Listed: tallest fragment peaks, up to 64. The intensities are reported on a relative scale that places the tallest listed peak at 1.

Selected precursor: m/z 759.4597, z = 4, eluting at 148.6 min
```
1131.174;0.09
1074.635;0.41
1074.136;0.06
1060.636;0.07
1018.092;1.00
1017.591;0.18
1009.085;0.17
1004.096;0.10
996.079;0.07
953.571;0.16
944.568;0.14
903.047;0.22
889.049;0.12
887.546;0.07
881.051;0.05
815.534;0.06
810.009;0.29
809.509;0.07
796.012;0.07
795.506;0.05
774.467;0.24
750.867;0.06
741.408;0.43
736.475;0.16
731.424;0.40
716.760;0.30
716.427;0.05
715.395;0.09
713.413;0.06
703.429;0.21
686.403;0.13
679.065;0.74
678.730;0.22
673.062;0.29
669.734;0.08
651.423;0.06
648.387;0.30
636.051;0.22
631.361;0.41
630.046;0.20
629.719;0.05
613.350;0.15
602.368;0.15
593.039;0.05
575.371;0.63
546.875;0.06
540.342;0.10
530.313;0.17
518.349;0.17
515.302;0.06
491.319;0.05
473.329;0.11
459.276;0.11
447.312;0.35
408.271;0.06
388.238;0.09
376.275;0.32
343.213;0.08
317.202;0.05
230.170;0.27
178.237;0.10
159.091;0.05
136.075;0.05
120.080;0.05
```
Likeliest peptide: [+229.1629]-LK[+229.1629]DK[+229.1629]EVAFWTELLAQGAAK[+229.1629]
Est. probability: 99%
PTMs: a TMT 6/10/11-plex tag on the N-terminus, a TMT 6/10/11-plex tag on K2, a TMT 6/10/11-plex tag on K4 and a TMT 6/10/11-plex tag on K19
Calculated monoisotopic mass: 3033.8038 Da
Error: +1.9 ppm
Bond coverage: 14 of 18
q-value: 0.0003
Measured neutral mass: 3033.810 Da
Order not shown by the fragments: L1-D3, K4-E5, V6-A7
Matched peaks:
m/z 120.08: Imm-F
m/z 159.09: Imm-W
m/z 230.17: whole tag
m/z 376.28: y1+
m/z 408.27: b3++
m/z 447.31: y2+
m/z 491.32: b7+++
m/z 518.35: y3+
m/z 540.34: b8+++
m/z 575.37: y4+
m/z 602.37: b9+++
m/z 636.05: b10+++
m/z 651.42: b5++
m/z 679.07: b11+++
m/z 686.40: y5-NH3+
m/z 703.43: y5+
m/z 716.76: b12+++
m/z 736.48: b7++
m/z 774.47: y6+
m/z 810.01: b8++
m/z 815.53: b3+
m/z 887.55: y7+
m/z 903.05: b9++
m/z 944.57: b10-H2O++
m/z 953.57: b10++
m/z 1009.09: b11-H2O++
m/z 1018.09: b11++
m/z 1074.64: b12++
m/z 1131.17: b13++

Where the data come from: Organism(s): Felis catus. Experimental condition: material: kidney cortex. enzyme=trypsin. MS instrument: Orbitrap Fusion Lumos.